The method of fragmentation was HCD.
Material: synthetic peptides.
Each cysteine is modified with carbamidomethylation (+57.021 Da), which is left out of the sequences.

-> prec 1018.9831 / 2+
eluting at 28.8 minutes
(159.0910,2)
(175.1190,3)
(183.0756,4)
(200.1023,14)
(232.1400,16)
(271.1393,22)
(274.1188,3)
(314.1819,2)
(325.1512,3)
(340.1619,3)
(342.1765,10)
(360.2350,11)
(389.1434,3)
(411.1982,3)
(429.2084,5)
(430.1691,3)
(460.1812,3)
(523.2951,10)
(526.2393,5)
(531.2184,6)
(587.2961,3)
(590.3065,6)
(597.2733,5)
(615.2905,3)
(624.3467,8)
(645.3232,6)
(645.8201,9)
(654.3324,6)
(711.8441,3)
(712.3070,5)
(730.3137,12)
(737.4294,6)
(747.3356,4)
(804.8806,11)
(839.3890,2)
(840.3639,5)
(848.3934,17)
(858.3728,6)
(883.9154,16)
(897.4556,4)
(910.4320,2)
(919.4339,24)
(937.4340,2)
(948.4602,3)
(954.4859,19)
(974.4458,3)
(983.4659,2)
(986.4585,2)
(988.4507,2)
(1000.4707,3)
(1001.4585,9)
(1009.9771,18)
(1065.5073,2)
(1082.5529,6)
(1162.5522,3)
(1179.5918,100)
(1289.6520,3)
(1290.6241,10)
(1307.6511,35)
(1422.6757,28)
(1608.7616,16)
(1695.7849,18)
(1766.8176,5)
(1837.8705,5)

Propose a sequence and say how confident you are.
1. AQAASWDQPQGCLTYKGR: high

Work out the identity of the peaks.
159.09 is imm. W; 175.12 is y1; 183.08 is b2-NH3; 200.10 is b2; 232.14 is y2; 271.14 is b3; 274.12 is int(SW); 314.18 is a4; 325.15 is b4-NH3; 342.18 is b4; 360.24 is y3; 389.14 is int(SWD); 411.20 is b5-H2O; 429.21 is b5; 430.17 is int(WDQ); 460.18 is int(ASWD); 523.30 is y4; 587.30 is a6; 590.31 is y10^2; 597.27 is b6-H2O; 615.29 is b6; 624.35 is y5; 645.32 is y11-H2O^2; 645.82 is y11-NH3^2; 654.33 is y11^2; 711.84 is y12^2; 712.31 is b7-H2O; 730.31 is b7; 737.43 is y6; 804.88 is y13^2; 839.39 is y14-H2O^2; 840.36 is b8-H2O; 848.39 is y14^2; 858.37 is b8; 883.92 is y15^2; 897.46 is y7; 910.43 is y16-H2O^2; 919.43 is y16^2; 954.49 is y8; 983.47 is y17^2; 1009.98 is parent-H2O^2; 1065.51 is y9-NH3; 1162.55 is y10-NH3; 1179.59 is y10; 1289.65 is y11-H2O; 1290.62 is y11-NH3; 1307.65 is y11; 1422.68 is y12; 1608.76 is y13; 1695.78 is y14; 1766.82 is y15; 1837.87 is y16

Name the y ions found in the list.
y1, y2, y3, y4, y5, y6, y7, y8, y10, y11, y12, y13, y14, y15, y16 and y17.

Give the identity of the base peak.
It is y10 at m/z 1179.5918: the last 10 residues (PQGCLTYKGR), charge 1+.